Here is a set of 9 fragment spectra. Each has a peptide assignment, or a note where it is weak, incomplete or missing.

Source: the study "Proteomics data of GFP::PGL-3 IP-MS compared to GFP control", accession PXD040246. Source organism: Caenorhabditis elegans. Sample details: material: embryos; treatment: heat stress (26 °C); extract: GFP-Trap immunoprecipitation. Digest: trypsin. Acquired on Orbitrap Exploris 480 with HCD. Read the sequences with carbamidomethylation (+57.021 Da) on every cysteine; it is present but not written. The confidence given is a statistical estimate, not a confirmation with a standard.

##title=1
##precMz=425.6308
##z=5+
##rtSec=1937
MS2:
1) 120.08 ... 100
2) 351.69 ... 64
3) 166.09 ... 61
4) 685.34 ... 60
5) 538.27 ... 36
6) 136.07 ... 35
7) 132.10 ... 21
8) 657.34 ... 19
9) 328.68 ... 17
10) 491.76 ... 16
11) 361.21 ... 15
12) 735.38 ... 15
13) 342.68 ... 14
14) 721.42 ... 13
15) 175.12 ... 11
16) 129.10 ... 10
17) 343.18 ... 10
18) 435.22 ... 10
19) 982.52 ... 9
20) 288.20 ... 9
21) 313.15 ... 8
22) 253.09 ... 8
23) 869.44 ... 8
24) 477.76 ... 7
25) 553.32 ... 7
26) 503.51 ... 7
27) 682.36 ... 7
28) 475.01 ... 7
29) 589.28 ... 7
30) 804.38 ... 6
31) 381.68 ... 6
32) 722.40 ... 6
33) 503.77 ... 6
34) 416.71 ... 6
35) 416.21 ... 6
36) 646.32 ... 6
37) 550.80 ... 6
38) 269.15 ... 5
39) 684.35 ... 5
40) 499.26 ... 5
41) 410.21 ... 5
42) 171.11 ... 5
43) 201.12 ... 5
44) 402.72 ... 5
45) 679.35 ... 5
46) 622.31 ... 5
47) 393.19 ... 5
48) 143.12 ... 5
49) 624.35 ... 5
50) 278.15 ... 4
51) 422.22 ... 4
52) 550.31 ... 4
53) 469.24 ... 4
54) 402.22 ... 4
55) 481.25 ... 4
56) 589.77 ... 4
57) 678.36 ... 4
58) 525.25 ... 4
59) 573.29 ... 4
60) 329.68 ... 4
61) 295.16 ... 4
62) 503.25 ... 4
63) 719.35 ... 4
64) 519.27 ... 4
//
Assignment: IDHIHFYVHQLPAQHLR [90%]
Matched intensity: 25% | Source protein: Rho GTPase-activating protein 26 (CELE_T04C9.1, H2KZV6) | Neutral mass: 2123.118 Da | Order not fixed by the main ion series: I1-V8, H9-L11, Q14-H15
Identified fragments: 120.08 (Imm-F), 136.07 (Imm-Y), 175.12 (y1), 201.12 (a2), 288.20 (y2), 361.21 (y6²⁺), 422.22 (precursor-NH3⁵⁺), 550.31 (y9²⁺), 553.32 (y4), 624.35 (y5)

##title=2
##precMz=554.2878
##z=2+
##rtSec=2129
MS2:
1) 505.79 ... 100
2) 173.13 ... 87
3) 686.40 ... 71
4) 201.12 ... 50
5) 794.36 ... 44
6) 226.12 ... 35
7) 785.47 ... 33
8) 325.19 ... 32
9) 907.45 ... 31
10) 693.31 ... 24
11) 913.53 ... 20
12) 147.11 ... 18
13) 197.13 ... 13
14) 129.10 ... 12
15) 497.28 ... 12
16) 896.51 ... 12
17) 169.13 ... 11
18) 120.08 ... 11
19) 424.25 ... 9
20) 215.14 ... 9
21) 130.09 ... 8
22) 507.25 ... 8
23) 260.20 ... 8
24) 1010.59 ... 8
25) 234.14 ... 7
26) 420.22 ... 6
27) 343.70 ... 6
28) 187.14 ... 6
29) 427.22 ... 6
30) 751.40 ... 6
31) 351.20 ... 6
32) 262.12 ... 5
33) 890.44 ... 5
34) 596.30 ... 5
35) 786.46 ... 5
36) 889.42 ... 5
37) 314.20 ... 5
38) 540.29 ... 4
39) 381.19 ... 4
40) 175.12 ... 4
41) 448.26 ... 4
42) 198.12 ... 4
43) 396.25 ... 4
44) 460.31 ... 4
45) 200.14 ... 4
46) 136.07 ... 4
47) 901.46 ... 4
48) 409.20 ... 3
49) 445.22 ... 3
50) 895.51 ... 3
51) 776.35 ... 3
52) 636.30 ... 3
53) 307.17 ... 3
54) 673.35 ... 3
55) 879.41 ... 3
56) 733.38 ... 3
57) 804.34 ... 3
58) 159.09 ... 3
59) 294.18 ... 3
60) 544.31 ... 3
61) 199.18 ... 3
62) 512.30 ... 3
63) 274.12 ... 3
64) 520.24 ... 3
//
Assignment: SLLTGESWSK [99%]
Matched intensity: 38% | Source protein: Uracil-DNA glycosylase (ung-1, Q9U221) | Neutral mass: 1106.561 Da | Order not fixed by the main ion series: S1-L2
Identified fragments: 129.10 (y1-H2O), 130.09 (y1-NH3), 147.11 (y1), 159.09 (Imm-W), 173.13 (a2), 201.12 (b2), 234.14 (y2), 314.20 (b3), 420.22 (y3), 445.22 (y8-H2O²⁺), 507.25 (y4), 636.30 (y5), 693.31 (y6), 776.35 (y7-H2O), 794.36 (y7), 907.45 (y8)

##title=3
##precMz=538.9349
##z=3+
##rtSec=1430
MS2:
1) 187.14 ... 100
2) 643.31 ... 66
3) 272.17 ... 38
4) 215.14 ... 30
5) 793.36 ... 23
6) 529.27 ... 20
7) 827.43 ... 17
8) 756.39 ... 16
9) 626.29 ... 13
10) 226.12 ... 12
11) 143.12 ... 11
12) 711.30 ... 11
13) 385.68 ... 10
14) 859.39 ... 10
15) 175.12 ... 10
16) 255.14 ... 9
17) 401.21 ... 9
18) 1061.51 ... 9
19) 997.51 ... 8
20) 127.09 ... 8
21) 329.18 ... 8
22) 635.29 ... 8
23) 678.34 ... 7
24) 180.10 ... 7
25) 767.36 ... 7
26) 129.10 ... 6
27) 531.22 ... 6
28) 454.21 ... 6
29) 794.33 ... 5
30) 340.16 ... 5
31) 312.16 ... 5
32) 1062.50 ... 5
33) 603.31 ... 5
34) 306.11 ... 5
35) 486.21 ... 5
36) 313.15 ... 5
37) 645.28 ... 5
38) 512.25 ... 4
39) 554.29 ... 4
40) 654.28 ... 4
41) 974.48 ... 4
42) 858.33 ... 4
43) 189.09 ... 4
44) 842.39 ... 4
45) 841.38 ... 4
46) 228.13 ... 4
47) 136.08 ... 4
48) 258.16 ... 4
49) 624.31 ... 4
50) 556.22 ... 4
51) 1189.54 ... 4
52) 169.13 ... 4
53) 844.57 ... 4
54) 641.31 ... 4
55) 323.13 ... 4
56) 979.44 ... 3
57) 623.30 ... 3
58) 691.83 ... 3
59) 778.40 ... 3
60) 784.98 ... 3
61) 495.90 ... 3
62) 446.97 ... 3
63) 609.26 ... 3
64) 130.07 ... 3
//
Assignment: TINPQSM[Oxidation]ALNQEPR [99%]
Matched intensity: 70% | Source protein: 26S proteasome non-ATPase regulatory subunit 14 (rpn-11, O76577) | Neutral mass: 1613.783 Da | Order not fixed by the main ion series: T1-I2
Identified fragments: 175.12 (y1), 187.14 (a2), 215.14 (b2), 226.12 (int. PQ), 228.13 (int. IN), 255.14 (y2-NH3), 272.17 (y2), 306.11 (int. SM[Oxidation]A), 312.16 (b3-NH3), 313.15 (y5-H2O²⁺), 329.18 (b3), 340.16 (int. NPQ), 401.21 (y3), 512.25 (y4-NH3), 529.27 (y4), 531.22 (int. PQSM[Oxidation]A), 554.29 (b5), 623.30 (b6-H2O), 624.31 (b6-NH3), 626.29 (y5-NH3), 635.29 (y11-NH3²⁺), 641.31 (b6), 643.31 (y5), 691.83 (y12-H2O²⁺), 756.39 (y6), 827.43 (y7), 841.38 (b8-H2O), 842.39 (b8-NH3), 859.39 (b8), 974.48 (y8), 1061.51 (y9), 1189.54 (y10)

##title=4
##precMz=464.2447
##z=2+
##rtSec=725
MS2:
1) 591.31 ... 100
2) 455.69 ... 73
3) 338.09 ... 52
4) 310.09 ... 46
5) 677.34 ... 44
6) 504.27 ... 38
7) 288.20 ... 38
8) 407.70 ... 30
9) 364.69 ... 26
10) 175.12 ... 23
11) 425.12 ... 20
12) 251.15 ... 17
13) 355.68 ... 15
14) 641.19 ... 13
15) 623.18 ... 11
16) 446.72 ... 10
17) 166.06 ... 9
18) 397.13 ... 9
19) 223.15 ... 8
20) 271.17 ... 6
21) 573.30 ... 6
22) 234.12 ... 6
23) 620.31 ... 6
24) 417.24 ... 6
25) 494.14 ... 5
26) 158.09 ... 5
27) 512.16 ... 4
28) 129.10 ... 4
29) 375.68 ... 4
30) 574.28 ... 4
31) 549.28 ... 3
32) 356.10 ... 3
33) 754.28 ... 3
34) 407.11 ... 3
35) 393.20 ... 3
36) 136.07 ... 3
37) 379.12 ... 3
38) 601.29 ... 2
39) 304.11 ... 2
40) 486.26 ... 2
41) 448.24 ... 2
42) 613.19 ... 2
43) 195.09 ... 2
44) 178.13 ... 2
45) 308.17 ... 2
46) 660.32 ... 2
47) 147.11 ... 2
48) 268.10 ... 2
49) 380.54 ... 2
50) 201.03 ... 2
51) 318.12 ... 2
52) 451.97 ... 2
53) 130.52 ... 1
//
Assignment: LHGATLCR [99%]
Matched intensity: 20% | Source protein: Mediator of RNA polymerase II transcription subunit 17 (mdt-17, Q9NAL4) | Neutral mass: 926.475 Da | Order not fixed by the main ion series: T5-C7
Identified fragments: 158.09 (y1-NH3), 175.12 (y1), 223.15 (a2), 251.15 (b2), 308.17 (b3), 318.12 (y2-NH3), 407.70 (y7²⁺), 549.28 (y4), 620.31 (y5), 677.34 (y6)

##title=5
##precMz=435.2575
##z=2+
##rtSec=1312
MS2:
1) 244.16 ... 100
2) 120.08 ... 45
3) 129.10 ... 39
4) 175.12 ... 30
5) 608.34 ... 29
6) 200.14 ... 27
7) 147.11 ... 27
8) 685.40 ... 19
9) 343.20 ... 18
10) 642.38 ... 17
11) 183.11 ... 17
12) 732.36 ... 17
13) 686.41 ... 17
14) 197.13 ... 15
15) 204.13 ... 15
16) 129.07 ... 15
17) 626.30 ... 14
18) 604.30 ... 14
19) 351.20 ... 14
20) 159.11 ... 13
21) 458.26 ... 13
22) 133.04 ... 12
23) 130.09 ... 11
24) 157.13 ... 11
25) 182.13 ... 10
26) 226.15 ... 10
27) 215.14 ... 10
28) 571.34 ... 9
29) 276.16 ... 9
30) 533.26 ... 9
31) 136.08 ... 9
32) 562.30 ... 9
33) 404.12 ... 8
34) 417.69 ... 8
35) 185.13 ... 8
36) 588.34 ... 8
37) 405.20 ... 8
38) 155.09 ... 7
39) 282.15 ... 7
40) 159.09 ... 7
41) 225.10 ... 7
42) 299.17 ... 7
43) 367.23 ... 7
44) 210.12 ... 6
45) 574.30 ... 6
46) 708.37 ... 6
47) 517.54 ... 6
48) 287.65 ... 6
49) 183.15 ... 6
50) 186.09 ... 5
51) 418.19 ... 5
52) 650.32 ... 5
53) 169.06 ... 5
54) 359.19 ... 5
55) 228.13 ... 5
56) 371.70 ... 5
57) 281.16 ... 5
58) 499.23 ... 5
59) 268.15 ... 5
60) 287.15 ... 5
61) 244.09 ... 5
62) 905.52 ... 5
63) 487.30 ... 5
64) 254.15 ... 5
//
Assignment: QVAIVDPK [99%]
Matched intensity: 39% | Neutral mass: 868.500 Da | Order not fixed by the main ion series: Q1-V2
Identified fragments: 129.10 (y1-H2O), 130.09 (y1-NH3), 147.11 (y1), 200.14 (a2), 210.12 (b2-H2O), 226.15 (y2-H2O), 228.13 (b2), 244.16 (y2), 281.16 (b3-H2O), 282.15 (b3-NH3), 299.17 (b3), 359.19 (y3), 458.26 (y4), 571.34 (y5), 608.34 (b6-H2O), 642.38 (y6)

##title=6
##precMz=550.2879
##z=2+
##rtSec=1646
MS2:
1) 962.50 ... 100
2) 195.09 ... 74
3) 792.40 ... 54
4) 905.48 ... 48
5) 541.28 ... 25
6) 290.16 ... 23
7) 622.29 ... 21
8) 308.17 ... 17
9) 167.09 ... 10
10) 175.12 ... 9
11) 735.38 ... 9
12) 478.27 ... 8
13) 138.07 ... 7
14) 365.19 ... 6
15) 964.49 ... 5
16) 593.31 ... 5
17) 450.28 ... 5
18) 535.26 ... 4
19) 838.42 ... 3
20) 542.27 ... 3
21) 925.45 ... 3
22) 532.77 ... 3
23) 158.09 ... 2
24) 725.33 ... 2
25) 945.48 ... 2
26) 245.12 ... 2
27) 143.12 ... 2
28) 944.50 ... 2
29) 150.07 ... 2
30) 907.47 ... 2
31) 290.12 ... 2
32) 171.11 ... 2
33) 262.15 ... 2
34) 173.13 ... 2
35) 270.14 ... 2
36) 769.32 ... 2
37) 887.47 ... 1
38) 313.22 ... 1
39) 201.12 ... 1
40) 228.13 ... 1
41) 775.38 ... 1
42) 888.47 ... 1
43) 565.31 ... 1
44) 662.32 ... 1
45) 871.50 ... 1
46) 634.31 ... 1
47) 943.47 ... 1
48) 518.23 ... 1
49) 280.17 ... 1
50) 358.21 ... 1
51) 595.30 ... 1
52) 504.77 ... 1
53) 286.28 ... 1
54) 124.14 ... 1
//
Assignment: HAVAVLSCSR [40%]; alternatively AHVAVLSCSR [30%]
Neutral mass: 1098.561 Da
Identified fragments (first sequence): 143.12 (int. AV-CO), 158.09 (y1-NH3), 171.11 (int. AV), 173.13 (int. LS-CO), 175.12 (y1), 201.12 (int. LS), 245.12 (y2-NH3), 262.15 (y2), 280.17 (a3), 290.16 (b3-H2O), 308.17 (b3), 450.28 (a5), 478.27 (b5), 541.28 (precursor-H2O²⁺), 622.29 (y5), 775.38 (y7-NH3), 792.40 (y7), 838.42 (b8), 925.45 (b9), 944.50 (y9-H2O), 945.48 (y9-NH3), 962.50 (y9)

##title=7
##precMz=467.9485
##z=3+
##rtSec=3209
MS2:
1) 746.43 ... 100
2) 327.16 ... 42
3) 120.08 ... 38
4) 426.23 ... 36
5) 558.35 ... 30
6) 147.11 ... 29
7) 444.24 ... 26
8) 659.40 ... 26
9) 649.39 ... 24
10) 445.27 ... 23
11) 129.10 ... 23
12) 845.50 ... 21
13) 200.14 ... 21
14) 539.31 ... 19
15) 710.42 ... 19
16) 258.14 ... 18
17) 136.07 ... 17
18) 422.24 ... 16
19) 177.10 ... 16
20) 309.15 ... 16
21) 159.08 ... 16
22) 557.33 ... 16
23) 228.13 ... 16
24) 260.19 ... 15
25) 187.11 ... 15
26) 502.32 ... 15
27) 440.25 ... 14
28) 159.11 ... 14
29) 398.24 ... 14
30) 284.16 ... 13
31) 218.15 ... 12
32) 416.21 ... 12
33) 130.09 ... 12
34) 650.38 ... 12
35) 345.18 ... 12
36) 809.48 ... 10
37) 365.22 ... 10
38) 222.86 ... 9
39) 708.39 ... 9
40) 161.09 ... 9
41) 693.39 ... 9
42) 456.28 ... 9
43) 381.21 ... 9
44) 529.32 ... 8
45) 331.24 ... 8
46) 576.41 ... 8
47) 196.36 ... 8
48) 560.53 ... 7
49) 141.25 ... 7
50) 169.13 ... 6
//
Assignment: TGVSVLVSTLNIAK [99%]
Matched intensity: 62% | Source protein: Fatty acid synthase (fasn-1, P91871) | Neutral mass: 1400.824 Da | Order not fixed by the main ion series: T1-G2
Identified fragments: 129.10 (y1-H2O), 130.09 (y1-NH3), 147.11 (y1), 159.08 (b2), 159.11 (int. VS-CO), 187.11 (int. VS), 200.14 (y2-H2O), 218.15 (y2), 228.13 (int. LN), 258.14 (b3), 327.16 (b4-H2O), 331.24 (y3), 345.18 (b4), 365.22 (y7-NH3²⁺), 416.21 (int. STLN), 426.23 (b5-H2O), 444.24 (b5), 445.27 (y4), 539.31 (b6-H2O), 557.33 (b6), 558.35 (y5), 659.40 (y6), 746.43 (y7), 845.50 (y8)

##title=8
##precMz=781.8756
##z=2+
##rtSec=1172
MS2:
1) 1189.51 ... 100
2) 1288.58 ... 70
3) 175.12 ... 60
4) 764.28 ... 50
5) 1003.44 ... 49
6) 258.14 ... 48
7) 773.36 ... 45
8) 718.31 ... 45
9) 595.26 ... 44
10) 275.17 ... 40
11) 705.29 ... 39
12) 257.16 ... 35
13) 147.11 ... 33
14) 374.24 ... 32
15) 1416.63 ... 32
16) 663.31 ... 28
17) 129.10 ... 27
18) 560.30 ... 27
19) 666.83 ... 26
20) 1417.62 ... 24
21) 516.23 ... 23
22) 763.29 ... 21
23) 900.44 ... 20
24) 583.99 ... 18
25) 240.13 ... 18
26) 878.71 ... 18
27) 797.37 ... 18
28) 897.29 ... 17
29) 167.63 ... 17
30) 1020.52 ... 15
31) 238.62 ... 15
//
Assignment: TEERFPQDADVQK [99%]
Matched intensity: 62% | Source protein: FACT complex subunit spt-16 (spt-16, Q9N5R9) | Neutral mass: 1561.737 Da | Order not fixed by the main ion series: T1-E2, E3-F5, P6-D8, A9-D10
Identified fragments: 129.10 (y1-H2O), 147.11 (y1), 257.16 (y2-H2O), 258.14 (y2-NH3), 275.17 (y2), 374.24 (y3), 560.30 (y5), 595.26 (b10²⁺), 663.31 (b5), 666.83 (y11²⁺), 773.36 (precursor-NH3²⁺), 900.44 (y8), 1003.44 (b8), 1189.51 (b10), 1288.58 (b11), 1416.63 (b12)

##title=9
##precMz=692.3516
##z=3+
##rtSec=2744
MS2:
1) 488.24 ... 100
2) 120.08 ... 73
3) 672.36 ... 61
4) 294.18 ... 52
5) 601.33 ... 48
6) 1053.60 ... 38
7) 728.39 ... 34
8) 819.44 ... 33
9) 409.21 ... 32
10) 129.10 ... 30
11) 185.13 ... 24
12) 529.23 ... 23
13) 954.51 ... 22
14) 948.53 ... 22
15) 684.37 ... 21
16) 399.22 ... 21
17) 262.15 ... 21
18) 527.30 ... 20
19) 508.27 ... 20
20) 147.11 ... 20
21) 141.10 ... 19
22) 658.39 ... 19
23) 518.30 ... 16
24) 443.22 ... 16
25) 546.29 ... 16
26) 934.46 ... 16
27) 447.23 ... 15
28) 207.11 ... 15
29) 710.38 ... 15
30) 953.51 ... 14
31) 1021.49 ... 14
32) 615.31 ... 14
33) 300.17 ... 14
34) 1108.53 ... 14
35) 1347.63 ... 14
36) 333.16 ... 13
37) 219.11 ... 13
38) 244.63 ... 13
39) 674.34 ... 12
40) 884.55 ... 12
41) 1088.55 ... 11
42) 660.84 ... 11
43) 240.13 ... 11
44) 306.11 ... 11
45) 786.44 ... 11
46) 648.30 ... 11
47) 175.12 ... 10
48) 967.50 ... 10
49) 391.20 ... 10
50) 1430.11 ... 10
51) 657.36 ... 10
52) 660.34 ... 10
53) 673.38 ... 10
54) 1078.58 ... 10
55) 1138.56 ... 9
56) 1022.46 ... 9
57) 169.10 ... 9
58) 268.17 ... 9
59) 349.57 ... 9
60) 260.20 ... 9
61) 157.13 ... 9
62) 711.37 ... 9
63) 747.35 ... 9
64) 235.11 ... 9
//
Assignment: ATITNNIPAASSDFALPESR [99%]
Matched intensity: 52% | Source protein: Signal recognition particle subunit SRP72 (srpa-72, P91240) | Neutral mass: 2074.033 Da | Order not fixed by the main ion series: A1-N6, P8-A10
Identified fragments: 120.08 (Imm-F), 141.10 (int. PA-CO), 157.13 (int. AL-CO), 169.10 (int. PA), 175.12 (y1), 185.13 (int. AL), 219.11 (int. FA), 240.13 (int. PAA), 244.63 (y4²⁺), 262.15 (y2), 268.17 (b3-H2O), 391.20 (y3), 443.22 (int. ITNN), 488.24 (y4), 529.23 (int. PAASSD), 601.33 (y5), 615.31 (b6), 672.36 (y6), 674.34 (y13²⁺), 710.38 (b7-H2O), 711.37 (b7-NH3), 728.39 (b7), 819.44 (y7), 934.46 (y8), 1021.49 (y9), 1108.53 (y10), 1347.63 (y13)